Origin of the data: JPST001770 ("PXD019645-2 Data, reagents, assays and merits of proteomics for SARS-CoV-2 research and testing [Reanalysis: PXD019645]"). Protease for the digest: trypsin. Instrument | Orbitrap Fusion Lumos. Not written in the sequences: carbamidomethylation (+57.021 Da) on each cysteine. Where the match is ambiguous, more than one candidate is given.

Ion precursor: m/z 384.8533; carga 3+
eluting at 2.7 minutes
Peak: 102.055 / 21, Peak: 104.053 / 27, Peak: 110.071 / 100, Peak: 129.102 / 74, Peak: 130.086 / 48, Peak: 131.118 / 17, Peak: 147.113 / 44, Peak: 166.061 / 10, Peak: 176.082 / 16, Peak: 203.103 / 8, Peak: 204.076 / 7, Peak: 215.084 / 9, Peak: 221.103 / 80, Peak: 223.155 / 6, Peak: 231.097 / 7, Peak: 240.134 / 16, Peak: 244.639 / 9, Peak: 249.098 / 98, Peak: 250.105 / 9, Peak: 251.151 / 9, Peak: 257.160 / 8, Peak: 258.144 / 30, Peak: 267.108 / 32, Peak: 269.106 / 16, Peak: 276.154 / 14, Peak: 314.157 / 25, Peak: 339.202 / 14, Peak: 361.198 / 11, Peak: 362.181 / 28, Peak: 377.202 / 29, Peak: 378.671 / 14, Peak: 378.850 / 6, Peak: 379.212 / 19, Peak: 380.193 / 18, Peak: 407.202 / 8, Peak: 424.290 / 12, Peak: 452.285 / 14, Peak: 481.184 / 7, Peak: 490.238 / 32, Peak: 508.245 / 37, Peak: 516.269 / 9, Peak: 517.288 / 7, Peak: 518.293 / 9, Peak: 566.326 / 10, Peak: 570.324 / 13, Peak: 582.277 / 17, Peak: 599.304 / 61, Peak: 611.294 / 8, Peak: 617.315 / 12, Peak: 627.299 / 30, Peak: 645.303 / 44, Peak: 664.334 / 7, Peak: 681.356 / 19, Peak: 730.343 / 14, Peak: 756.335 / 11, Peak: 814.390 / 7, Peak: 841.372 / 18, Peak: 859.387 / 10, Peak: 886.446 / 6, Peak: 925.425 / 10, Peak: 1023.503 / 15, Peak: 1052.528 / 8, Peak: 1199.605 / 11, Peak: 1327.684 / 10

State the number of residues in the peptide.
Length: 9 residues.

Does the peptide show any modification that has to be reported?
The answer is no.

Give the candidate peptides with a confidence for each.
EHLQHMTEK - firm

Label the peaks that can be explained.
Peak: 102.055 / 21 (a1), Peak: 104.053 / 27 (Imm-M), Peak: 110.071 / 100 (Imm-H), Peak: 129.102 / 74 (y1-H2O), Peak: 130.086 / 48 (y1-NH3), Peak: 131.118 / 17 (?), Peak: 147.113 / 44 (y1), Peak: 166.061 / 10 (?), Peak: 176.082 / 16 (?), Peak: 203.103 / 8 (int(TE-CO)), Peak: 204.076 / 7 (?), Peak: 215.084 / 9 (?), Peak: 221.103 / 80 (?), Peak: 223.155 / 6 (int(HL-CO)), Peak: 231.097 / 7 (int(TE)), Peak: 240.134 / 16 (?), Peak: 244.639 / 9 (?), Peak: 249.098 / 98 (b2-H2O), Peak: 250.105 / 9 (?), Peak: 251.151 / 9 (int(HL)), Peak: 257.160 / 8 (?), Peak: 258.144 / 30 (y2-H2O), Peak: 267.108 / 32 (b2), Peak: 269.106 / 16 (int(HM)), Peak: 276.154 / 14 (y2), Peak: 314.157 / 25 (b5-H2O^2+), Peak: 339.202 / 14 (?), Peak: 361.198 / 11 (?), Peak: 362.181 / 28 (b3-H2O), Peak: 377.202 / 29 (y3), Peak: 378.671 / 14 (y6-NH3^2+), Peak: 378.850 / 6 (precursor-H2O^3+), Peak: 379.212 / 19 (?), Peak: 380.193 / 18 (b3), Peak: 407.202 / 8 (?), Peak: 424.290 / 12 (?), Peak: 452.285 / 14 (?), Peak: 481.184 / 7 (?), Peak: 490.238 / 32 (b4-H2O), Peak: 508.245 / 37 (b4), Peak: 516.269 / 9 (int(HLQH)), Peak: 517.288 / 7 (?), Peak: 518.293 / 9 (?), Peak: 566.326 / 10 (?), Peak: 570.324 / 13 (?), Peak: 582.277 / 17 (?), Peak: 599.304 / 61 (?), Peak: 611.294 / 8 (?), Peak: 617.315 / 12 (a5), Peak: 627.299 / 30 (b5-H2O), Peak: 645.303 / 44 (b5), Peak: 664.334 / 7 (?), Peak: 681.356 / 19 (?), Peak: 730.343 / 14 (?), Peak: 756.335 / 11 (y6-NH3), Peak: 814.390 / 7 (?), Peak: 841.372 / 18 (?), Peak: 859.387 / 10 (b7-H2O), Peak: 886.446 / 6 (y7), Peak: 925.425 / 10 (?), Peak: 1023.503 / 15 (y8), Peak: 1052.528 / 8 (?), Peak: 1199.605 / 11 (?), Peak: 1327.684 / 10 (?)

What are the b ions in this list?
b2, b3, b4 and b5.

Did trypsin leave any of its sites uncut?
It has none.

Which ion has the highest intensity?
The peak at m/z 110.071 is the ion Imm-H, which here means the immonium ion of histidine.

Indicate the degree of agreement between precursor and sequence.
By calculation the m/z is 384.8537, which means an error of -1.1 ppm.